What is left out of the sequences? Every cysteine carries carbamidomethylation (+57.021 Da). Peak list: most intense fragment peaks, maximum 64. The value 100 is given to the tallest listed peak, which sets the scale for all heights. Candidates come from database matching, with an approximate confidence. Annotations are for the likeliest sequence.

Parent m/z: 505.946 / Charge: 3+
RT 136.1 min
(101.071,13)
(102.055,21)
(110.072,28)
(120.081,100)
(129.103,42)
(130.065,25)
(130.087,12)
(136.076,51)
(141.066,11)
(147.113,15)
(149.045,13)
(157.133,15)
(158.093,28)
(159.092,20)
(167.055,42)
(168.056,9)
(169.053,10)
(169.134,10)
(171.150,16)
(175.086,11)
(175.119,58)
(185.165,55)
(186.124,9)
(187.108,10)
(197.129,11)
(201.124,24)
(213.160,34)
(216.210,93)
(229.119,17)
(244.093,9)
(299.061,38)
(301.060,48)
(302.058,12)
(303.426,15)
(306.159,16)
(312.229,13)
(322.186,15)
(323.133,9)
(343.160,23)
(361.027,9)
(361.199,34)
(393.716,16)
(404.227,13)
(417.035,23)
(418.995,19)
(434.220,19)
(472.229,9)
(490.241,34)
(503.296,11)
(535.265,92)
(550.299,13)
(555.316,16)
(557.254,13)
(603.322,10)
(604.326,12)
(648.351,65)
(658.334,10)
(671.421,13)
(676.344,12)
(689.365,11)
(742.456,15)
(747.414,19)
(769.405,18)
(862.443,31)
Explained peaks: y4 535.265; y5 648.351; y1 175.119; a2 185.165; b2 213.160; y7 862.443; y1-NH3 158.093; int VEN 343.160; imm E 102.055; y6 747.414; y3 434.220; b7 769.405; y2 306.159; b5 555.316; b3 312.229; imm Q 101.071
Putative peptide: LVVENVDVLTQMR
Conf.: firm
Modifications: none; Calculated monoisotopic mass: 1514.8127 Da; Share of listed intensity explained: 34%; Bonds covered: 10 of 12; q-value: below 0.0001; Order not shown by the fragments: L1-V2, E4-N5

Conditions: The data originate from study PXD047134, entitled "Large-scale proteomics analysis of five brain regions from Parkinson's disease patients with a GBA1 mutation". Organism(s): Homo sapiens. Conditions of this sample: material: brain tissue; clinical group: idiopathic Parkinson's disease. The protease here was trypsin. Instrument: Q Exactive HF (fragmentation by HCD).